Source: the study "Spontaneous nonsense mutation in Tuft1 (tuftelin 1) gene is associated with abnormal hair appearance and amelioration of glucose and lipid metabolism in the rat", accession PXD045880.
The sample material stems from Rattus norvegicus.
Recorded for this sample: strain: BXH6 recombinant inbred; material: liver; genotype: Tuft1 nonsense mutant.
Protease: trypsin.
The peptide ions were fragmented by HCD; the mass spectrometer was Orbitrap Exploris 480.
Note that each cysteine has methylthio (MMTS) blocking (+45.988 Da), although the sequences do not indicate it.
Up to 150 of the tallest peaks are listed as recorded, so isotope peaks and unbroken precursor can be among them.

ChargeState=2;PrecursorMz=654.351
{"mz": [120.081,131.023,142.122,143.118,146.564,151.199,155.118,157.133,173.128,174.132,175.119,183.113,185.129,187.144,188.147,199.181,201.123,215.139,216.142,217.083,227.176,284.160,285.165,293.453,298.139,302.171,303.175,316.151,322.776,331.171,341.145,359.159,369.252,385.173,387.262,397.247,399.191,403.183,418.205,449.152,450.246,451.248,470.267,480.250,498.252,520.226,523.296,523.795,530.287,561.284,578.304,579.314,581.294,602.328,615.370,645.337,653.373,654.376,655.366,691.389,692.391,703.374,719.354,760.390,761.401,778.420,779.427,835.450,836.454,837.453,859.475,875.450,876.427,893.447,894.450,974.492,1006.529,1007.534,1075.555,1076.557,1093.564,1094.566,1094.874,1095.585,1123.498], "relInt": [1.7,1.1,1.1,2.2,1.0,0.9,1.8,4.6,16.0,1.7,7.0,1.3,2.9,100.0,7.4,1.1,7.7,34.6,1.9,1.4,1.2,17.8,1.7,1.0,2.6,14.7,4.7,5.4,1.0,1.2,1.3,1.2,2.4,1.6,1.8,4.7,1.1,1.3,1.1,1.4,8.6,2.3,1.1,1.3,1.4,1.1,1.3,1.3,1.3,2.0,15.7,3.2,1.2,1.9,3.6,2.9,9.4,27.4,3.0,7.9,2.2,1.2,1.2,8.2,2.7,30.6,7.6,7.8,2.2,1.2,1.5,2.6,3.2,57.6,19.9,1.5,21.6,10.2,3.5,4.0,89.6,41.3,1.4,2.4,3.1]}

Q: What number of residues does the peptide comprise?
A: The peptide has 11 residues.

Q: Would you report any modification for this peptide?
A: Nope.

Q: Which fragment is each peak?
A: 187.144 -> a2, 1093.564 -> y9, 893.447 -> y7, 1094.566 -> y9 isotope, 215.139 -> b2, 778.420 -> y6, 1006.529 -> y8, 894.450 -> y7 isotope, 284.160 -> b3-H2O, 173.128 -> LS-CO internal, 578.304 -> y4, 302.171 -> b3, 1007.534 -> y8 isotope, 450.246 -> y3, 691.389 -> y5, 201.123 -> LS internal, 779.427 -> y6 isotope, 188.147 -> a2 isotope, 175.119 -> y1, 316.151 -> SID internal, 397.247 -> b4-H2O, 303.175 -> b3 isotope, 1076.557 -> y9-H2O isotope, 1075.555 -> y9-H2O, 876.427 -> y7-NH3, 298.139 -> SID-H2O internal, 451.248 -> y3 isotope, 692.391 -> y5 isotope, 216.142 -> b2 isotope, 174.132 -> LS-CO internal isotope, 120.081 -> immonium F, 285.165 -> y2-H2O, 530.287 -> b5, 183.113 -> LS-H2O internal, 403.183 -> SIDS internal

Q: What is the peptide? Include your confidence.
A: TLSIDSIQFQR
Probability: 0.99

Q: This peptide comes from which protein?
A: Carnitine O-palmitoyltransferase 2, mitochondrial (Cpt2, P18886), residues 440 to 450.

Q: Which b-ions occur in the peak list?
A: b2, b3 and b5.